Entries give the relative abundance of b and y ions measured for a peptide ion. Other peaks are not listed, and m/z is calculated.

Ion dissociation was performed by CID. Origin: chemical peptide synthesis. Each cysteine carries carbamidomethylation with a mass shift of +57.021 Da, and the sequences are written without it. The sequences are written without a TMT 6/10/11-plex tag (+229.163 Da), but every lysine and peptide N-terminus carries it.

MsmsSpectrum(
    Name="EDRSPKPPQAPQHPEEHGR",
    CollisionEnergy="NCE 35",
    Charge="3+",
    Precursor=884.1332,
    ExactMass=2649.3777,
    MZ=np.array([359.213, 369.199, 431.202, 474.240, 498.242, 543.757, 579.276, 586.345, 627.284, 630.341, 634.872, 643.305, 691.832, 717.373, 724.337, 740.358, 747.427, 782.946, 814.426, 831.472, 861.396, 895.502, 964.031, 967.513, 1011.029, 1012.558, 1077.079, 1086.508, 1089.080, 1141.600, 1146.593, 1157.545, 1171.684, 1238.640, 1268.736, 1365.789, 1382.656, 1479.709, 1493.848, 1564.885, 1789.996]),
    y=np.array([186, 186, 23, 256, 186, 46, 46, 767, 139, 232, 46, 70, 256, 139, 465, 418, 465, 209, 186, 790, 999, 46, 441, 209, 163, 163, 581, 395, 534, 674, 139, 46, 209, 488, 46, 70, 23, 372, 93, 93, 23]),
    ion=["b1", "y3", "y7 2+", "b2", "y4", "y9 2+", "y10 2+", "b6 2+", "y5", "b3", "b7 2+", "y11 2+", "y12 2+", "b4", "y6", "y13 2+", "b9 2+", "b10 2+", "b5", "b11 2+", "y7", "b12 2+", "b13 2+", "y15 2+", "y16 2+", "b14 2+", "b15 2+", "y9", "y17 2+", "b16 2+", "y18 2+", "y10", "b6", "b18 2+", "b7", "b8", "y12", "y13", "b9", "b10", "b12"]
)

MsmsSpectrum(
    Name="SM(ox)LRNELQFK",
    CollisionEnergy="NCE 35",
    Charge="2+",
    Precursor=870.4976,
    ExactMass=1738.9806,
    MZ=np.array([376.276, 523.344, 577.322, 609.329, 638.882, 651.403, 682.863, 733.423, 764.487, 847.466, 893.529, 976.508, 1007.572, 1089.592, 1217.651, 1276.757, 1364.719]),
    y=np.array([529, 529, 59, 176, 176, 353, 118, 176, 999, 235, 118, 470, 294, 176, 353, 59, 411]),
    ion=["y1", "y2", "b3", "b8 2+", "y8 2+", "y3", "b9 2+", "b4", "y4", "b5", "y5", "b6", "y6", "b7", "b8", "y8", "b9"]
)

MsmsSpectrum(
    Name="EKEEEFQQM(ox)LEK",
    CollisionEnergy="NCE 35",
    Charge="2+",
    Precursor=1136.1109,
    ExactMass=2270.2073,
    MZ=np.array([376.276, 957.008, 974.556, 1103.599, 1378.725, 1506.784, 1895.946]),
    y=np.array([20, 30, 10, 999, 10, 10, 20]),
    ion=["y1", "y11 2+", "b4", "b5", "b7", "b8", "b11"]
)

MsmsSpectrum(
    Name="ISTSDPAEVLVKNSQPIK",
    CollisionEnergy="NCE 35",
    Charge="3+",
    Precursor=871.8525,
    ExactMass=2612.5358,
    MZ=np.array([343.254, 376.276, 430.286, 489.360, 531.334, 586.413, 618.366, 636.906, 686.440, 714.471, 733.393, 742.982, 792.516, 801.503, 830.446, 850.006, 857.037, 892.556, 901.483, 907.027, 915.546, 941.082, 950.543, 998.596, 1014.573, 1030.525, 1042.112, 1063.099, 1092.636, 1119.641, 1129.594, 1136.152, 1242.678, 1272.804, 1341.746, 1371.872, 1484.956]),
    y=np.array([50, 110, 20, 10, 20, 240, 20, 40, 50, 20, 639, 60, 90, 60, 10, 220, 50, 40, 30, 120, 90, 999, 80, 30, 310, 90, 40, 10, 40, 150, 60, 190, 50, 70, 20, 20, 30]),
    ion=["b1", "y1", "b2", "y2", "b3", "y3", "b4", "y7 2+", "y8 2+", "y4", "b5", "y9 2+", "y10 2+", "y5", "b6", "b12 2+", "y11 2+", "y12 2+", "b7", "b13 2+", "y6", "y13 2+", "b14 2+", "y14 2+", "b15 2+", "b8", "y15 2+", "b16 2+", "y16 2+", "b17 2+", "b9", "y17 2+", "b10", "y7", "b11", "y8", "y9"]
)

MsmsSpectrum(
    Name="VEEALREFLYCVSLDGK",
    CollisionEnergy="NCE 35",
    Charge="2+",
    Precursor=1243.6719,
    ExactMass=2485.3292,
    MZ=np.array([376.276, 433.297, 458.281, 548.324, 585.805, 587.324, 658.361, 658.874, 661.408, 740.406, 748.440, 771.445, 820.421, 847.509, 858.453, 869.955, 913.471, 914.995, 927.546, 950.514, 970.013, 1007.539, 1015.035, 1027.527, 1056.038, 1056.589, 1079.556, 1170.603, 1203.657, 1283.687, 1316.741, 1430.755, 1479.804, 1559.798, 1639.835, 1738.904, 1825.936, 1900.020, 1939.020]),
    y=np.array([100, 932, 100, 133, 33, 100, 67, 133, 133, 67, 233, 100, 67, 133, 67, 200, 100, 67, 133, 300, 67, 233, 333, 999, 133, 200, 67, 400, 200, 133, 266, 100, 366, 233, 67, 333, 67, 67, 100]),
    ion=["y1", "y2", "b2", "y3", "y8 2+", "b3", "b4", "b9 2+", "y4", "b10 2+", "y5", "b5", "b11 2+", "y6", "y12 2+", "b12 2+", "b13 2+", "y13 2+", "b6", "y14 2+", "b14 2+", "y7", "y15 2+", "b15 2+", "b16 2+", "b7", "y16 2+", "y8", "b8", "y9", "b9", "y10", "b10", "y11", "b11", "b12", "b13", "y14", "b14"]
)

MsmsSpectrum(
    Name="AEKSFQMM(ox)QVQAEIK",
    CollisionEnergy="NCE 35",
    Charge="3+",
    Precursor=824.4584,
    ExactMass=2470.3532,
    MZ=np.array([376.276, 489.360, 575.337, 618.402, 640.857, 689.440, 714.375, 778.404, 787.508, 799.418, 817.498, 827.938, 891.968, 916.567, 927.486, 992.008, 1021.608, 1044.625, 1048.550, 1149.667]),
    y=np.array([357, 357, 214, 357, 71, 571, 285, 999, 71, 285, 143, 71, 571, 285, 357, 571, 143, 143, 285, 143]),
    ion=["y1", "y2", "b6 2+", "y3", "b7 2+", "y4", "b8 2+", "b9 2+", "b3", "y11 2+", "y5", "b10 2+", "b11 2+", "y6", "b12 2+", "b13 2+", "b5", "y7", "b14 2+", "b6"]
)

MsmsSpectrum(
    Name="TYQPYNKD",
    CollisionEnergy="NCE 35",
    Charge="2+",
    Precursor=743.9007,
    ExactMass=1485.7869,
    MZ=np.array([331.218, 433.234, 491.303, 494.281, 497.264, 605.346, 622.340, 677.382, 719.393, 768.409, 865.462, 882.456, 993.520, 996.499, 1156.584]),
    y=np.array([100, 30, 90, 210, 50, 140, 809, 909, 60, 70, 999, 60, 70, 70, 170]),
    ion=["b1", "y5 2+", "y2", "b2", "y6 2+", "y3", "b3", "b7 2+", "b4", "y4", "y5", "b5", "y6", "b6", "y7"]
)

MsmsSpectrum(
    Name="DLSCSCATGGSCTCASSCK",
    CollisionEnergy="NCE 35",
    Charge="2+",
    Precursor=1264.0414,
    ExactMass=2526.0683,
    MZ=np.array([376.276, 458.281, 536.306, 545.313, 623.338, 705.344, 710.370, 781.408, 788.342, 792.376, 941.438, 952.407, 1023.444, 1035.404, 1042.486, 1091.947, 1124.491, 1181.513, 1202.516, 1238.534, 1289.549, 1325.566, 1346.570, 1403.591, 1485.597, 1504.639, 1575.676, 1586.645, 1735.707, 1746.675, 1817.712, 1822.739, 1904.744, 1982.770, 1991.776]),
    y=np.array([70, 120, 140, 150, 240, 180, 380, 240, 10, 200, 380, 350, 509, 20, 330, 40, 539, 250, 410, 250, 300, 200, 400, 999, 150, 679, 400, 140, 240, 140, 190, 270, 140, 140, 70]),
    ion=["y1", "b2", "y2", "b3", "y3", "b4", "y4", "y5", "y13 2+", "b5", "y6", "b6", "b7", "y17 2+", "y7", "y18 2+", "b8", "b9", "y8", "b10", "y9", "b11", "y10", "y11", "b12", "y12", "y13", "b13", "y14", "b14", "b15", "y15", "b16", "y16", "b17"]
)

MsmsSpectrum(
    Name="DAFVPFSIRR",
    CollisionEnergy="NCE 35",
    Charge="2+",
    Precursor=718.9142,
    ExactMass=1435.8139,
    MZ=np.array([345.197, 388.232, 416.234, 437.767, 531.336, 546.819, 563.303, 631.858, 662.371, 678.405, 759.424, 775.457, 874.526, 906.492, 993.524, 1021.594, 1092.631, 1106.608, 1262.709]),
    y=np.array([200, 60, 80, 20, 20, 999, 170, 310, 280, 10, 20, 190, 120, 30, 30, 40, 190, 30, 559]),
    ion=["b1", "y6 2+", "b2", "y7 2+", "y4", "y9 2+", "b3", "b9 2+", "b4", "y5", "b5", "y6", "y7", "b6", "b7", "y8", "y9", "b8", "b9"]
)